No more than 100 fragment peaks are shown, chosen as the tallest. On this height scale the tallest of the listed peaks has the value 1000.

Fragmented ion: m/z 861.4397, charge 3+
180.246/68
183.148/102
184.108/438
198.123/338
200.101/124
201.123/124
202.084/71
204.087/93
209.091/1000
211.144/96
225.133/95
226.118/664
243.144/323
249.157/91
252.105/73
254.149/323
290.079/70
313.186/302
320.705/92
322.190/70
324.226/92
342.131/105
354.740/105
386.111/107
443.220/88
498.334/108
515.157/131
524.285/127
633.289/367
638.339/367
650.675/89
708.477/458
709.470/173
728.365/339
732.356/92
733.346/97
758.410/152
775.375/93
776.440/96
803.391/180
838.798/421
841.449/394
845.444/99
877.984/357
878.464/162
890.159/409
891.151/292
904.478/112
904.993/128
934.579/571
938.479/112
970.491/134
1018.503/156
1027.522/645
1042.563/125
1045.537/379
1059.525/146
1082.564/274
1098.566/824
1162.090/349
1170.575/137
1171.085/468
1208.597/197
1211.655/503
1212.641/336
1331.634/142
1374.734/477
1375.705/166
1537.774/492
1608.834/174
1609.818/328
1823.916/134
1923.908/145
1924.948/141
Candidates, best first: {"NKPGVYTDVAYYLAWIREHTVS": "very likely"}
Modified residues: none
Error: +0.3 ppm
Share of listed intensity explained: 39%
Bonds covered: 10 of 21
Source protein: Coagulation factor XII (F12, P00748)
Residues: 594-615
Taxon: Homo sapiens
Neutral mass: 2581.297 Da
Order not shown by the fragments: N1-K2, P3-V9, R17-E18, H19-S22
What each peak is: y4 at 443.220, y6 at 728.365, y7 at 841.449, y8 at 1027.522, y9 at 1098.566, y10 at 1211.655, y11 at 1374.734, y12 at 1537.774, y13 at 1608.834, y20 2+ at 1170.575, b2 at 243.144, b10 at 1045.537, b11 at 1208.597, y14-H2O 2+ at 845.444, y20-NH3 2+ at 1162.090, b2-H2O at 225.133, b2-NH3 at 226.118, b3-H2O at 322.190, int(PGV) at 254.149, int(PGVYTD) at 633.289

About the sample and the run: The sample was sourced from Homo sapiens. Fragmentation = HCD.